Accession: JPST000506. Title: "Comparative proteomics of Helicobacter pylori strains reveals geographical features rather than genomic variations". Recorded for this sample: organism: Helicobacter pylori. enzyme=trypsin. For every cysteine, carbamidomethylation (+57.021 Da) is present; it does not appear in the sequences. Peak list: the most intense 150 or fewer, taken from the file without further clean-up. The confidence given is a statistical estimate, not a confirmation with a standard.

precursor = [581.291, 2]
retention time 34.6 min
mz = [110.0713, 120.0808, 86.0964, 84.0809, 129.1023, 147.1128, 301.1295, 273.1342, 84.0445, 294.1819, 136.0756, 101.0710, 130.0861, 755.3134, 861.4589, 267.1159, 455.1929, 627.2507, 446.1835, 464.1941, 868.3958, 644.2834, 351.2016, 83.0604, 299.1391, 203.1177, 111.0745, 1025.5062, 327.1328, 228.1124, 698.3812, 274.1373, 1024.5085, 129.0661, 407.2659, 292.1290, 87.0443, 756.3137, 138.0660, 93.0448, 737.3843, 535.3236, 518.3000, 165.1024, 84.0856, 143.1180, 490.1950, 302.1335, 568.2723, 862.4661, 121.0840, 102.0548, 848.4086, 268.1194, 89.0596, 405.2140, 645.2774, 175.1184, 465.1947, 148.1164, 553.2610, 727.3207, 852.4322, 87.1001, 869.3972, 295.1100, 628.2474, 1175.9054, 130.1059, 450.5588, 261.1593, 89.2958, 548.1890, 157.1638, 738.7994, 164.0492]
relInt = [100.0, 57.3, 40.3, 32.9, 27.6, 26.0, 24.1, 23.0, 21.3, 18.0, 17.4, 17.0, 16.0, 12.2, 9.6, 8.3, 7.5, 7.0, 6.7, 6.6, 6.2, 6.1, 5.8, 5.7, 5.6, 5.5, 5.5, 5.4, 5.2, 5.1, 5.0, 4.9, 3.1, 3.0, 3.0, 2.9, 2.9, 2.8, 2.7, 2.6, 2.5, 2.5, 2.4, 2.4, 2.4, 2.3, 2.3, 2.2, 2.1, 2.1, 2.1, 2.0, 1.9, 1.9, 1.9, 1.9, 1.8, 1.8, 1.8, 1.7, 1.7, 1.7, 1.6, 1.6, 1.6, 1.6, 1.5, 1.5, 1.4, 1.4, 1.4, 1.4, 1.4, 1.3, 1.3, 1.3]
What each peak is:
- 84.0445: imm(Q-NH3)
- 84.0809: imm(K-NH3)
- 86.0964: imm(L/I)
- 87.1001: imm(L/I) 13C
- 101.0710: imm(Q)
- 110.0713: imm(H)
- 111.0745: imm(H) 13C
- 120.0808: imm(F)
- 121.0840: imm(F) 13C
- 129.1023: y1-H2O
- 130.0861: y1-NH3
- 130.1059: y1-H2O 13C
- 136.0756: imm(Y)
- 147.1128: y1
- 148.1164: y1 13C
- 261.1593: int. LF
- 273.1342: a2
- 274.1373: a2 13C
- 292.1290: int. YQ
- 294.1819: y2
- 299.1391: int. YY-CO
- 301.1295: b2
- 302.1335: b2 13C
- 327.1328: int. YY
- 405.2140: int. YQL
- 407.2659: y3
- 446.1835: b3-H2O
- 455.1929: int. YYQ
- 464.1941: b3
- 465.1947: b3 13C
- 490.1950: int. YYY
- 518.3000: y4-NH3
- 535.3236: y4
- 568.2723: int. YYQL
- 627.2507: b4
- 698.3812: y5
- 727.3207: a5
- 755.3134: b5
- 756.3137: b5 13C
- 861.4589: y6
- 862.4661: y6 13C
- 868.3958: b6
- 869.3972: b6 13C
- 1024.5085: y7
First choice: HYYYQLFK 99%
Modified residues: none | Formula: C59H76N12O13 | Theoretical neutral mass: 1160.5655 Da | Intensity explained: 86% | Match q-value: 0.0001 | Observed mass: 1160.567 Da